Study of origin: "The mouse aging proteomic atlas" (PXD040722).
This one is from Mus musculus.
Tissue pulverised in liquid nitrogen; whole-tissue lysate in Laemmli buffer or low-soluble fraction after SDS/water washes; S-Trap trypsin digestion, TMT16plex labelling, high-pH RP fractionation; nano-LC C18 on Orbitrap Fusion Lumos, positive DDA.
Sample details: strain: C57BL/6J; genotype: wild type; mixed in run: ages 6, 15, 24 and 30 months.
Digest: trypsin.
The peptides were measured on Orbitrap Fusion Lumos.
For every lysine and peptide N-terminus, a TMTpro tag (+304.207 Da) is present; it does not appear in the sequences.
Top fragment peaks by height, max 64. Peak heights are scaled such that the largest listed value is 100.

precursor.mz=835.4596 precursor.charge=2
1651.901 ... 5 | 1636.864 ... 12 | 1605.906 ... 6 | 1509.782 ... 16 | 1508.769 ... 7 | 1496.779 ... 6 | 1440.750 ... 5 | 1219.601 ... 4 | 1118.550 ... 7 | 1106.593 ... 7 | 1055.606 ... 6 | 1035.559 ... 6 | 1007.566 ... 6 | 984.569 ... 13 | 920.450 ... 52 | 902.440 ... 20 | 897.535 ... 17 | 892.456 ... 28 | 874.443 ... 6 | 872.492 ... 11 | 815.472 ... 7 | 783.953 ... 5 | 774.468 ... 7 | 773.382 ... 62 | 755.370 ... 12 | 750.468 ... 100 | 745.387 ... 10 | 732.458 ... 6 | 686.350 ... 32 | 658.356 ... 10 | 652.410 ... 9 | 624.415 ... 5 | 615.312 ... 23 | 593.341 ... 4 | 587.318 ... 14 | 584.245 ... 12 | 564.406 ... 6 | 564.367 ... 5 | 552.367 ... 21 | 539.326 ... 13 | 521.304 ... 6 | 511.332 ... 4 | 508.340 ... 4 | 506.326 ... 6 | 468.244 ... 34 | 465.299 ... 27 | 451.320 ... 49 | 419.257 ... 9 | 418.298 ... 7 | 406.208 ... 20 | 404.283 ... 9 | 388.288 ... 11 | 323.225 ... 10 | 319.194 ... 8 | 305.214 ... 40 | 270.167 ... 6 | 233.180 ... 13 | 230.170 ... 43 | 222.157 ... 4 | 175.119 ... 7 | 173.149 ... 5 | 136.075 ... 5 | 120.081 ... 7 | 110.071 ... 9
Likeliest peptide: M(+31.99)FASFPTTK [good, 90%]
PTMs: dioxidation on M1
Chemical formula: C64[13C]14H122N12[15N]4O21S
Precursor mass error: +0.3 ppm
Intensity explained: 60%
Cleavages seen: 7 of 8
Precursor neutral mass: 1668.905 Da
Peak identities:
120.08	F immonium
305.21	tag ion
451.32	y1
468.24	b1
552.37	y2
587.32	a2
615.31	b2
658.36	a3
686.35	b3
732.46	y4-H2O
745.39	a4
750.47	y4
755.37	b4-H2O
773.38	b4
892.46	a5
897.54	y5
902.44	b5-H2O
920.45	b5
984.57	y6
1055.61	y7
1118.55	b7
1219.60	b8